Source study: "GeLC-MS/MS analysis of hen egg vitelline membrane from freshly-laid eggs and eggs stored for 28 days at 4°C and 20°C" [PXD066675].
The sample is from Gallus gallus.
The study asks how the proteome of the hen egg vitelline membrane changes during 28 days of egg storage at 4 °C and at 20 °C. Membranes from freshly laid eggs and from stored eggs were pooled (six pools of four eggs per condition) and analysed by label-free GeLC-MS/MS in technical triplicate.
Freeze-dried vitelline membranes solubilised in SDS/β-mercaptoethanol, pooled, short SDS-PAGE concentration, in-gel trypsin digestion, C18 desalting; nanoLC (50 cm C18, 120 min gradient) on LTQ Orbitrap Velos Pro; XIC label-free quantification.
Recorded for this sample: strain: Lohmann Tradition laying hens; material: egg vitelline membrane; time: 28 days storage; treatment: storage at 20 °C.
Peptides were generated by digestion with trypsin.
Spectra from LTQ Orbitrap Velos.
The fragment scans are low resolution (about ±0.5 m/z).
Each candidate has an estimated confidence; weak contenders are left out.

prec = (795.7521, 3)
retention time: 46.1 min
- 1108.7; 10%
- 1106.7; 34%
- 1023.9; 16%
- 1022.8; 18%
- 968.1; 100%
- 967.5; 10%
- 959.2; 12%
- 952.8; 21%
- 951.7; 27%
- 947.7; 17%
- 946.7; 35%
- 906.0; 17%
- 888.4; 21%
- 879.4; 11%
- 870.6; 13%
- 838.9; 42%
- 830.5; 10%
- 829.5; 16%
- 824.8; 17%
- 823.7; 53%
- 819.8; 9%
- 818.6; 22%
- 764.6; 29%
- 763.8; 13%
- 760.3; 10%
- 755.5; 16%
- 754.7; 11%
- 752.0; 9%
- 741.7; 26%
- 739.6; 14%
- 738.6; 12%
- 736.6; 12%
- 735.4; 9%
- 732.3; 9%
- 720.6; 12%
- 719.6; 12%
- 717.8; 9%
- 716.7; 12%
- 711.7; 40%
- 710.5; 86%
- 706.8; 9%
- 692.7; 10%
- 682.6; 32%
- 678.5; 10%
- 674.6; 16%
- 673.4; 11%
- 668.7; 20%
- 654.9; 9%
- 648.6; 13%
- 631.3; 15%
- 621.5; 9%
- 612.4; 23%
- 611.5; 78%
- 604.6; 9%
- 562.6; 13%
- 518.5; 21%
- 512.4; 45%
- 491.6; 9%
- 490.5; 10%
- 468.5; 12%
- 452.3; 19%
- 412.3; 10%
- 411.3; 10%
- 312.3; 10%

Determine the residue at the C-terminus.
Arginine, i.e. R.

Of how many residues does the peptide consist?
A total of 22 residues.

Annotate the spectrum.
312.3 (y2+), 411.3 (y3+), 452.3 (b5+), 512.4 (y4+), 611.5 (y5+), 612.4 (y5+ iso1), 682.6 (b13++), 710.5 (y6+), 719.6 (b8+), 720.6 (y12++), 818.6 (b9+), 819.8 (b9+ iso1), 823.7 (y7+), 824.8 (y7+ iso1), 829.5 (b16-H2O++), 946.7 (b10+), 947.7 (b10+ iso1), 951.7 (y8+), 952.8 (y8+ iso1), 1022.8 (y9+)

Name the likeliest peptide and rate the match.
- VAGSHPVAVQC(cam)QEAQLVVTVHR (almost certain)

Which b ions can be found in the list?
b5, b8, b9, b10 and b13.